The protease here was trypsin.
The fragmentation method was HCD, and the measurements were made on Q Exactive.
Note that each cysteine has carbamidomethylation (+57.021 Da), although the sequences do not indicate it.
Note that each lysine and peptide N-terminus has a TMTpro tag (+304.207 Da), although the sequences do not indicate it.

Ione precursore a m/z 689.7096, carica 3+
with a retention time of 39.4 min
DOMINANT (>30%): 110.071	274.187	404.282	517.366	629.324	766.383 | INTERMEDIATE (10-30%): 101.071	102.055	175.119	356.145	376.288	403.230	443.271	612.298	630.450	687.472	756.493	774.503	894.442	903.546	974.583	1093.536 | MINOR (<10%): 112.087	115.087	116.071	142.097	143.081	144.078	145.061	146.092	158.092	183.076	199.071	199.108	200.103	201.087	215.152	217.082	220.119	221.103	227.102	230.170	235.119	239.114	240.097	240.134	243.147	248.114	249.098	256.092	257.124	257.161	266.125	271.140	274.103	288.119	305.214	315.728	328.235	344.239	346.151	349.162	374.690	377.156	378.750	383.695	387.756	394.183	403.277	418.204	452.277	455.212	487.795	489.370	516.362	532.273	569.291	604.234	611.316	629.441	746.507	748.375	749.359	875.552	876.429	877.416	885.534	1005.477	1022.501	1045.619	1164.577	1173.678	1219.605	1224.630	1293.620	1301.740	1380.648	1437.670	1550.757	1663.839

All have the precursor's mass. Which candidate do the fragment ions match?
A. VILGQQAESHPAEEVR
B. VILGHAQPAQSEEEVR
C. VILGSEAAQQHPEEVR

Best fit: C
Tally of matched b and y ions: 12 for A, 12 for B and 26 for C.

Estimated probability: 0.99
Fragment ions:
imm Q	101.071
imm E	102.055
imm H	110.071
imm R-NH3	112.087
internal-AA-CO	115.087
internal-AA	143.081
internal-GS	145.061
y1-NH3+	158.092
y1+	175.119
internal-EA-H2O	183.076
internal-SE-H2O	199.071
internal-PE-CO	199.108
internal-AQ	200.103
internal-EA	201.087
internal-SE	217.082
internal-PE	227.102
internal-HP	235.119
internal-GSE-H2O	256.092
internal-QQ	257.124
y2-NH3+	257.161
internal-QH	266.125
internal-AAQ	271.140
internal-GSE	274.103
y2+	274.187
internal-SEA	288.119
cleaved tag	305.214
internal-PEE	356.145
y6-H2O++	374.690
a1+	376.288
y6++	383.695
internal-QQH	394.183
y3+	403.230
b1+	404.282
internal-PEEV	455.212
a2+	489.370
b2+	517.366
y4+	532.273
y5-H2O+	611.316
y5-NH3+	612.298
y5+	629.324
b3+	630.450
b4+	687.472
a5+	746.507
y6-H2O+	748.375
y6-NH3+	749.359
b5-H2O+	756.493
y6+	766.383
b5+	774.503
a6+	875.552
y7-H2O+	876.429
y7-NH3+	877.416
b6-H2O+	885.534
y7+	894.442
b6+	903.546
b7+	974.583
y8-NH3+	1005.477
y8+	1022.501
b8+	1045.619
y9+	1093.536
y10+	1164.577
b9+	1173.678
y11+	1293.620
b10+	1301.740
y12+	1380.648
y13+	1437.670
y14+	1550.757
y15+	1663.839